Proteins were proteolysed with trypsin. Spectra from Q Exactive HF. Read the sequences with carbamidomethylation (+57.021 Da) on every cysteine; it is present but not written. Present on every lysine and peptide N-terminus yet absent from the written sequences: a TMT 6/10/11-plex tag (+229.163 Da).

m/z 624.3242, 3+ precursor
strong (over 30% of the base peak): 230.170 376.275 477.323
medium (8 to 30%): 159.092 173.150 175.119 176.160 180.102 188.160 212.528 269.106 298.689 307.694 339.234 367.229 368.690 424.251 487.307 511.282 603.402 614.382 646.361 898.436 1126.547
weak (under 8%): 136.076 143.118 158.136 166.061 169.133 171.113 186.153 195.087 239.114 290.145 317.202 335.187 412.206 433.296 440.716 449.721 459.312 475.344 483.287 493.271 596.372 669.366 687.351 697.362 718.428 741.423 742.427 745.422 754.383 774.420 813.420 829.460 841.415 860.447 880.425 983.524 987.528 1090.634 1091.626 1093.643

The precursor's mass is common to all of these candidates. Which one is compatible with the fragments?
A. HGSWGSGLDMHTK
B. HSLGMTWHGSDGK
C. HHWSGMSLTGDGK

Best fit: A
b and y ion matches: 15 for A, 3 for B and 3 for C.

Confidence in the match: 0.99
Peak labels: 230.170 (whole tag) | 477.323 (y2) | 376.275 (y1) | 511.282 (b3) | 159.092 (immonium W) | 1126.547 (b9) | 367.229 (b1) | 298.689 (y3-H2O^2) | 614.382 (y3) | 269.106 (MH internal) | 307.694 (y3^2) | 898.436 (b7) | 424.251 (b2) | 339.234 (a1) | 368.690 (b5-H2O^2) | 669.366 (a4) | 697.362 (b4) | 239.114 (HT internal) | 483.287 (a3) | 596.372 (y3-H2O) | 412.206 (b6-H2O^2) | 860.447 (y5) | 754.383 (b5) | 459.312 (y2-H2O) | 745.422 (y4) | 841.415 (b6) | 171.113 (GL internal) | 440.716 (b7-H2O^2) | 493.271 (b3-H2O) | 143.118 (GL-CO internal) | 449.721 (b7^2) | 880.425 (b7-H2O) | 813.420 (a6)